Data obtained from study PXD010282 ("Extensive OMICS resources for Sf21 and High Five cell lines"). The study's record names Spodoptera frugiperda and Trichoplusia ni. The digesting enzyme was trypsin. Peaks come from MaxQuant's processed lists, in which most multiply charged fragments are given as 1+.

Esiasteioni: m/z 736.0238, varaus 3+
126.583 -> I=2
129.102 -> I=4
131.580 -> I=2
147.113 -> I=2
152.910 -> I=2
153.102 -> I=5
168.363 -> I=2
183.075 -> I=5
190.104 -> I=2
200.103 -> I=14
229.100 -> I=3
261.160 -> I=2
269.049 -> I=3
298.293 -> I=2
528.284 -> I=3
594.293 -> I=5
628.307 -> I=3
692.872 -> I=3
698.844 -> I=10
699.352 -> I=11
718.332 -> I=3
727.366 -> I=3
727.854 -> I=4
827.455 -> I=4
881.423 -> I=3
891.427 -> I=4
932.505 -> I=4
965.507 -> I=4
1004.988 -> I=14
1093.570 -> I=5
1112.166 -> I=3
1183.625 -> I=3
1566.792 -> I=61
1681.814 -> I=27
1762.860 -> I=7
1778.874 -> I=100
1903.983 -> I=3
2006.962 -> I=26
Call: AQPMPDGLPEDIDEGRVNPR (90%)
Mods: none | Calculated mass: 2205.0484 Da | Share of listed intensity explained: 74% | Bond coverage: 7 of 19 | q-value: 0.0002 | Neutral mass: 2205.050 Da | Order not fixed by the main ion series: A1-Q2, P3-M4, G7-L8, P9-D11, I12-D13, E14-R20
Matched peaks: {"y16": 1778.874, "y14": 1566.792, "y15": 1681.814, "y18": 2006.962, "b2": 200.103, "y12++ M+1": 699.352, "y12++": 698.844, "b2-NH3": 183.075, "y7": 827.455, "y9++": 528.284, "y16-NH3++": 881.423, "internal PM": 229.100}